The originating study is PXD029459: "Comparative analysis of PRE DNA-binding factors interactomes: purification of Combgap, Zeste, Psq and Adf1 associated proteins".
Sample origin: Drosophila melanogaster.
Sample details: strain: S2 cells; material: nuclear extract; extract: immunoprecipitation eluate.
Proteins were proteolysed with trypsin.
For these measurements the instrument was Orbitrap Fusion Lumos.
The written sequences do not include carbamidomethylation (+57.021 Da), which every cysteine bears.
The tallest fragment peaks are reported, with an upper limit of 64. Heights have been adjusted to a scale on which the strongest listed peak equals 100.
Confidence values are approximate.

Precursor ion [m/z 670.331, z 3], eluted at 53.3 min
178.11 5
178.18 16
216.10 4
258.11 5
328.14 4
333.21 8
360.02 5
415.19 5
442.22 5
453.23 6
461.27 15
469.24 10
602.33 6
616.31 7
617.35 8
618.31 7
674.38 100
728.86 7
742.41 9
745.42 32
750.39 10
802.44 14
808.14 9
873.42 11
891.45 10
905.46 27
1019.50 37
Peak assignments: 333.21 y(3) | 461.27 y(5) | 617.35 y(7) | 674.38 y(8) | 745.42 y(9) | 905.46 y(10) | 453.23 y(10)++ | 1019.50 y(11) | 469.24 b(6)-H2O | 616.31 b(7)-H2O | 873.42 b(10)-H2O | 216.10 int SAG | 258.11 int GEA
Sequences that fit: {"GTSAGLFGEAVNCAGGVGASVK": "probable"}
Formula: C84H137N25O30S; Protein match: AT02348p (UQCR-C2, Q9VV75); Neutral mass: 2007.971 Da